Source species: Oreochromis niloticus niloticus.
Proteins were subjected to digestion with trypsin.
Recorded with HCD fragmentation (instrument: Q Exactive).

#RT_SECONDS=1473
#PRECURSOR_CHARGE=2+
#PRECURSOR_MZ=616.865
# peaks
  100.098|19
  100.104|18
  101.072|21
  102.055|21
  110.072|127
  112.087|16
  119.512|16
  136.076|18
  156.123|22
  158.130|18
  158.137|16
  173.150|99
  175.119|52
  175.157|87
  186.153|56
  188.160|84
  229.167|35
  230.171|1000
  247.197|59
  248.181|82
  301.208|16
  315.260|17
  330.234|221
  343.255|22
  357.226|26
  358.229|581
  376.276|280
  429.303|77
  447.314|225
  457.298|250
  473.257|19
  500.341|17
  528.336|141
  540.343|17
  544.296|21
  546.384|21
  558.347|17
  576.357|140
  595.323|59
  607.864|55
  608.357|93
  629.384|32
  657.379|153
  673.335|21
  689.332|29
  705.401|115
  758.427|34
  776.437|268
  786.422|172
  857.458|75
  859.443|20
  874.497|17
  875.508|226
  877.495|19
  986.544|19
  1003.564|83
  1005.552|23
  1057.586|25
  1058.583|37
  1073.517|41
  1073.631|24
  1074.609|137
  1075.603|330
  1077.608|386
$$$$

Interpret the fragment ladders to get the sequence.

The precursor at m/z 616.865 with charge 2+ has a neutral mass of 1231.715 Da.

For the y series, read from the C-terminus and start from water plus a proton (19.018):
y1 376.276: +357.258 = K(+229.16)
y2 447.314: +71.038 = A
y3 576.357: +129.043 = E
y4 705.401: +129.044 = E
y5 776.437: +71.036 = A
y6 875.508: +99.071 = V
Step from the last y ion to MH+: 357.21 = Q with the terminal +229.16

b ladder (N-terminus first), start = proton (1.007):
b1 358.229: +357.222 = Q with the terminal +229.16
b2 457.298: +99.069 = V
b3 528.336: +71.038 = A
b4 657.379: +129.043 = E
b5 786.422: +129.043 = E
b6 857.458: +71.036 = A
Whole peptide (MH+, less water) minus the last b ion: 357.25 = K(+229.16)

[TMT6plex]-QVAEEAK[TMT6plex], calculated mass 1231.718 Da, is the peptide that was matched.

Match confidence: near certain, 99%
Fragment annotation: 101.072 [imm. Q]; 102.055 [imm. E]; 230.171 [intact tag]; 330.234 [a1]; 358.229 [b1]; 376.276 [y1]; 429.303 [a2]; 447.314 [y2]; 457.298 [b2]; 500.341 [a3]; 528.336 [b3]; 558.347 [y3-H2O]; 576.357 [y3]; 607.864 [parent-H2O++]; 608.357 [parent-NH3++]; 629.384 [a4]; 657.379 [b4]; 705.401 [y4]; 758.427 [y5-H2O]; 776.437 [y5]; 786.422 [b5]; 857.458 [b6]; 875.508 [y6]